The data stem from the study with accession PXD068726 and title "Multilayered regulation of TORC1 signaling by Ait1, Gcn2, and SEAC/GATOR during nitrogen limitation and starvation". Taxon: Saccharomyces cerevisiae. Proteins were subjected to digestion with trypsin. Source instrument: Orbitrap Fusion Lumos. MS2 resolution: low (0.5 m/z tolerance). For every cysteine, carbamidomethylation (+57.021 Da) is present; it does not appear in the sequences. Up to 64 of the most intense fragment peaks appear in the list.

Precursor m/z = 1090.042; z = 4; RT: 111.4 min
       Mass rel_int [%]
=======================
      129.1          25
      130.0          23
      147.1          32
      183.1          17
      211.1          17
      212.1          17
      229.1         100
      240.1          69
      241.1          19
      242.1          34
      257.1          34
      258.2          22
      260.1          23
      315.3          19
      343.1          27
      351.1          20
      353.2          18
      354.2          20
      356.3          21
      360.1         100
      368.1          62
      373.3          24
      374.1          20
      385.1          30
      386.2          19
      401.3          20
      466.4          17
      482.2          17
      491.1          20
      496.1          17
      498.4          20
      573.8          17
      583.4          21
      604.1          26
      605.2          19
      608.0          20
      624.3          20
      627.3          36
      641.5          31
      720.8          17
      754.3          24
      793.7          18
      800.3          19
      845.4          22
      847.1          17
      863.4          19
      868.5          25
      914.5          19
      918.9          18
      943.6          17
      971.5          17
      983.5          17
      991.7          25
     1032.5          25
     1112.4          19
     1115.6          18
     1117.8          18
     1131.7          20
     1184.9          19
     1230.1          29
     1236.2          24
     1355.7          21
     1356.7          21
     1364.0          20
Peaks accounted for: y1 +K = 147.1; y2 +I = 260.1; y3 +L = 373.3; y5 +PL = 583.4; y7 +NG = 754.3; y8 +N = 868.5; y9 +D = 983.5; y10 +E = 1112.4; y12 +DQ = 1355.7; b2 +NN = 229.1; b3 +M = 360.1; b4 +M = 491.1; b5 +L = 604.1; b7 +QL = 845.4; y1-H2O = 129.1; y2-H2O = 242.1; b2-H2O = 211.1; b2-NH3 = 212.1; b3-NH3 = 343.1; y12+i = 1356.7
Interpretation: NNMMLQLQEQQQQQQQLQQQHQQLDQEDNNGPLLIK - 0.90
Theoretical neutral mass: 4356.0975 Da | Share of listed intensity explained: 38% | Bond coverage: 14 of 35 | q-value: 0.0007 | Source protein: Negative growth regulatory protein NGR1 (NGR1, P32831) | Residues: 273-308 | Organism: Saccharomyces cerevisiae | Precursor neutral mass: 4356.139 Da | Residues the ladder does not order: Q6-L7, Q8-L24, D25-Q26, N30-G31, P32-L33